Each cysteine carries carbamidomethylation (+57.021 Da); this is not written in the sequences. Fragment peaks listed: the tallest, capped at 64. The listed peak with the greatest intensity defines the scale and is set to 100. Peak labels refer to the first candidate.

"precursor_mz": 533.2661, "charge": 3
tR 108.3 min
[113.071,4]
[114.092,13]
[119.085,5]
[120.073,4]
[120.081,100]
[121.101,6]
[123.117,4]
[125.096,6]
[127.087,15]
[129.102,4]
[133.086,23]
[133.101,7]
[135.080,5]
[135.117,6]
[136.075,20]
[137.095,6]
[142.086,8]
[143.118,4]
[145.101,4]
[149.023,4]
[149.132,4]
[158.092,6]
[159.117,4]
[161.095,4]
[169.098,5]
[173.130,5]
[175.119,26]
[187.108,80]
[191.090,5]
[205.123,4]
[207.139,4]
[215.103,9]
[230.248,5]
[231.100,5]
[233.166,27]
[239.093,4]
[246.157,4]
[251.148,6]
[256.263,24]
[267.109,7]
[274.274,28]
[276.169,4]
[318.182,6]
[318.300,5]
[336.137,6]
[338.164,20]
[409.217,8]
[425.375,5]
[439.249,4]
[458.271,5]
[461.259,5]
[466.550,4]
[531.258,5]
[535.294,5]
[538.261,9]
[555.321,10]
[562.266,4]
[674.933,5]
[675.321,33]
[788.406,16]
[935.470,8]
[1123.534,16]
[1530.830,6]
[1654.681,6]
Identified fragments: y1 175.119, y2 246.157, y3 409.217, y4 538.261, y5 675.321, y5²⁺ 338.164, y6 788.406, y7 935.470, y9 1123.534, y9²⁺ 562.266, b2 215.103, y1-NH3 158.092, a2 187.108, internal LH 251.148, internal HE 267.109, internal FLG 318.182, internal GMF 336.137, imm F 120.081, imm Y 136.075
First choice: DVFLGMFLHEYAR, 99%
Formula: C75H108N18O19S
Calculated monoisotopic mass: 1596.7759 Da
Mass error: +0.4 ppm
Matched intensity: 54%
Bonds covered: 9 of 12
Residues the ladder does not order: D1-V2, F3-L4, G5-M6

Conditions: Species sampled: Vicugna pacos. Enzymatic digestion was performed using trypsin. The instrument was Q Exactive, and the fragmentation method was HCD.